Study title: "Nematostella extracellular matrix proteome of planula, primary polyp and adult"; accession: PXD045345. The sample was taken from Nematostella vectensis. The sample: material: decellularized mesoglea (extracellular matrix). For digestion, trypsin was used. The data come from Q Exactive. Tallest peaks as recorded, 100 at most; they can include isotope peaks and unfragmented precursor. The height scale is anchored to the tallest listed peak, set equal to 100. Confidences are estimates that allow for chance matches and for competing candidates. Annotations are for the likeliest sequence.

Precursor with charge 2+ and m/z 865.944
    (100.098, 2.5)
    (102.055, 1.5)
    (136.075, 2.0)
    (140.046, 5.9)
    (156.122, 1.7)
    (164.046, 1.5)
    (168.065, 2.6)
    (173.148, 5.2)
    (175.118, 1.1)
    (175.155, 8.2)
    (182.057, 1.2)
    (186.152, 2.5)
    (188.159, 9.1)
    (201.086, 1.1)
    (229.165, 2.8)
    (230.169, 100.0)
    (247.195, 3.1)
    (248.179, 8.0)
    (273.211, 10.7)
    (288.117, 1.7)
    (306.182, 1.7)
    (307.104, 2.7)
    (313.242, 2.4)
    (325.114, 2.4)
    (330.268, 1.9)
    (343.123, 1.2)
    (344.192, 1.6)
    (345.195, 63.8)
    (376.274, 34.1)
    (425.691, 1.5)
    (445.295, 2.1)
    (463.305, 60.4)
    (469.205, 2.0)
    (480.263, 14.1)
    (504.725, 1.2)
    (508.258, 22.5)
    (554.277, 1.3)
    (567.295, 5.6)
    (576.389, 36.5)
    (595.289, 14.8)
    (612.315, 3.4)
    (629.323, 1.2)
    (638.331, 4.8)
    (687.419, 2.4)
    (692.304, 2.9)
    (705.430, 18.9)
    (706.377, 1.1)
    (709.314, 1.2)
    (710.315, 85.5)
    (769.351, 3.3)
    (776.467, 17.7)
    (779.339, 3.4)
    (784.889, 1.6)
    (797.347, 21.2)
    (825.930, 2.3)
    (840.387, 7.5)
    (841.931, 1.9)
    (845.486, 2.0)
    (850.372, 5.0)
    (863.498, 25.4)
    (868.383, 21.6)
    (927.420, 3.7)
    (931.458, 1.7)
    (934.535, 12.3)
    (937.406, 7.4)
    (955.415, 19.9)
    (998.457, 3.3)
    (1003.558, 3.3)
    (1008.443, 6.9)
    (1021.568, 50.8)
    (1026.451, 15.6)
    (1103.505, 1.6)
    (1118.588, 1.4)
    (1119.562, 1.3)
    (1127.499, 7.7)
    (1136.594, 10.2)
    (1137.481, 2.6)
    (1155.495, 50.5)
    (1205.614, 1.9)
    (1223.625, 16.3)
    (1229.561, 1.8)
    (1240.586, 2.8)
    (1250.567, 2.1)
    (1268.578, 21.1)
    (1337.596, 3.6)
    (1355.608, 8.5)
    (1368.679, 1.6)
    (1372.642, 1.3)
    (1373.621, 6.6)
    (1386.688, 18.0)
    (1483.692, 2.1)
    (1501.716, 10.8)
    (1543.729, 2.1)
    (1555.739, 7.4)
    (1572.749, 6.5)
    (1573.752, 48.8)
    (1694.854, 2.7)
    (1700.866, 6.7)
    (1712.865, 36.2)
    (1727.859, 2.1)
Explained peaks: 376.274: y1 +K(tmt), 463.305: y2 +S, 576.389: y3 +I, 705.430: y4 +E, 776.467: y5 +A, 863.498: y6 +S, 934.535: y7 +A, 1021.568: y8 +S, 1136.594: y9 +D, 1223.625: y10 +S, 612.315: y10^2+, 1386.688: y11 +Y, 345.195: b1 +(tmt)-D, 508.258: b2 +Y, 595.289: b3 +S, 710.315: b4 +D, 797.347: b5 +S, 868.383: b6 +A, 955.415: b7 +S, 1026.451: b8 +A, 1155.495: b9 +E, 1268.578: b10 +I, 1355.608: b11 +S, 445.295: y2-H2O, 687.419: y4-H2O, 845.486: y6-H2O, 1003.558: y8-H2O, 1118.588: y9-H2O, 1119.562: y9-NH3, 1205.614: y10-H2O, 1368.679: y11-H2O, 692.304: b4-H2O, 779.339: b5-H2O, 850.372: b6-H2O, 937.406: b7-H2O, 1008.443: b8-H2O, 1137.481: b9-H2O, 1250.567: b10-H2O, 1337.596: b11-H2O, 480.263: a2, 567.295: a3, 769.351: a5, 840.387: a6, 927.420: a7, 998.457: a8, 1127.499: a9, 1240.586: a10, 201.086: int(AE), 288.117: int(SAE), 102.055: imm E, 136.075: imm Y, 230.169: intact tag
Best hit: (tmt)-DYSDSASAEISK(tmt)
Reliability: high
Monoisotopic mass: 1729.8776 Da | Cleavages seen: 11 of 11 | Precursor neutral mass: 1729.873 Da